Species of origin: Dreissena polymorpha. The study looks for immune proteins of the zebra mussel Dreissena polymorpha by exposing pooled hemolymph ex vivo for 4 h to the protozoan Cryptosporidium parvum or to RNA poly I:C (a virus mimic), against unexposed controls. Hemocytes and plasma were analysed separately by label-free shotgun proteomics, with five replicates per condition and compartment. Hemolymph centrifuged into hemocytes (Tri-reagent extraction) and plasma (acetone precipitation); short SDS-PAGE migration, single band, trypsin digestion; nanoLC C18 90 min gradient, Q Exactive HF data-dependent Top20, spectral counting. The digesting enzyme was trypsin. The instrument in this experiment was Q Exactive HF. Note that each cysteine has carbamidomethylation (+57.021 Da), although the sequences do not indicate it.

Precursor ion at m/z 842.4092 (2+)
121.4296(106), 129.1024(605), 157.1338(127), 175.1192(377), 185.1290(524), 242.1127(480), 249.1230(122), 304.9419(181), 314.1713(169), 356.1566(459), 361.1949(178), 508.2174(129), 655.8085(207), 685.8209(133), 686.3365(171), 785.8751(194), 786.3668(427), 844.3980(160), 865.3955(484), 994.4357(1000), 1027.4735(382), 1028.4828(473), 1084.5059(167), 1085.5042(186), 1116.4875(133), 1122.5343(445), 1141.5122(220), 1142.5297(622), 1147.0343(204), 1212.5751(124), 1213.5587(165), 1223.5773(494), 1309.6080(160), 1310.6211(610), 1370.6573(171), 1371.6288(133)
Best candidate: IAEFTKECSEKWR
ID confidence: 99%
PTMs: only the fixed ones | Chemical formula: C74H114N20O23S | Calculated monoisotopic mass: 1682.8086 Da | Precursor error: -2.8 ppm | Bonds covered: 9 of 12 | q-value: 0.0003 | Precursor neutral mass: 1682.804 Da
Ion assignments: 994.4357 -> y7; 185.1290 -> b2; 1223.5773 -> y9; 865.3955 -> y6; 1122.5343 -> y8; 175.1192 -> y1; 785.8751 -> y12²⁺; 361.1949 -> y2; 1370.6573 -> y10; 314.1713 -> b3; 685.8209 -> y10²⁺; 157.1338 -> a2